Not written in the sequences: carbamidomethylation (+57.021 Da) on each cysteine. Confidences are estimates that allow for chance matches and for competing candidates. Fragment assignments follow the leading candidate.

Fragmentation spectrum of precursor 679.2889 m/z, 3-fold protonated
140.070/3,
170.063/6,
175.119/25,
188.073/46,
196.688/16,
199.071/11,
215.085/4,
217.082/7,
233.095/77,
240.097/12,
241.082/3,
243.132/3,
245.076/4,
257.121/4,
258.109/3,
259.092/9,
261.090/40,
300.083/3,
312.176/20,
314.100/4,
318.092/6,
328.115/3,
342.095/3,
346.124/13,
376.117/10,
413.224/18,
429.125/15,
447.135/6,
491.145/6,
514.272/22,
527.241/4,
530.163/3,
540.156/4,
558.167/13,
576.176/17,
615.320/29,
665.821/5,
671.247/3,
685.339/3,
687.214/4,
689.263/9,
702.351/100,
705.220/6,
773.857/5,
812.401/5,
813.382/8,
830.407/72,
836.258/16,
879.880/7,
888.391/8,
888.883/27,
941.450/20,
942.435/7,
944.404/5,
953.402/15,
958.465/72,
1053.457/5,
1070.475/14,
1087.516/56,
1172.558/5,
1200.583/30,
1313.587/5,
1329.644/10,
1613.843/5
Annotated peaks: 702.351 = y6+ | 233.095 = a2+ | 830.407 = y7+ | 958.465 = y8+ | 1087.516 = y9+ | 261.090 = b2+ | 1200.583 = y10+ | 615.320 = y5+ | 175.119 = y1+ | 514.272 = y4+ | 941.450 = y8-NH3+ | 312.176 = y2+ | 413.224 = y3+ | 836.258 = b7+ | 1070.475 = y9-NH3+ | 346.124 = int(SEE) | 240.097 = int(EQ-H2O) | 199.071 = int(SE-H2O) | 1329.644 = y11+ | 376.117 = b3+ | 259.092 = int(EE) | 813.382 = y7-NH3+ | 888.391 = y15++ | 217.082 = int(SE) | 879.880 = y15-NH3++ | 491.145 = b4+ | 447.135 = int(EDDS) | 318.092 = int(DDS) | 812.401 = y7-H2O+ | 944.404 = y16-NH3++ | 245.076 = int(ED) | 300.083 = int(DDS-H2O) | 328.115 = int(SEE-H2O) | 241.082 = int(EE-H2O) | 243.132 = int(EI) | 258.109 = int(EQ)
Call: MEDDSEEIEQQSTTTHR
Estimated confidence: confident, 99%
Mods: none
Elemental formula: C79H126N24O37S
Error: +0.6 ppm
Share of listed intensity explained: 75%
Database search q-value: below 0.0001
Organism: Sordaria macrospora
Measured neutral mass: 2034.845 Da

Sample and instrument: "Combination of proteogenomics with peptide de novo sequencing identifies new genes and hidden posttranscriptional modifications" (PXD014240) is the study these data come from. The material is from Sordaria macrospora. Recorded for this sample: strain: R19027 (wild type); genotype: wild type; genome: PRJNA391581; material: mycelium; time: 7 days; medium: BMM liquid medium; method: trypsin digestion, pH 8. The digest was prepared with trypsin.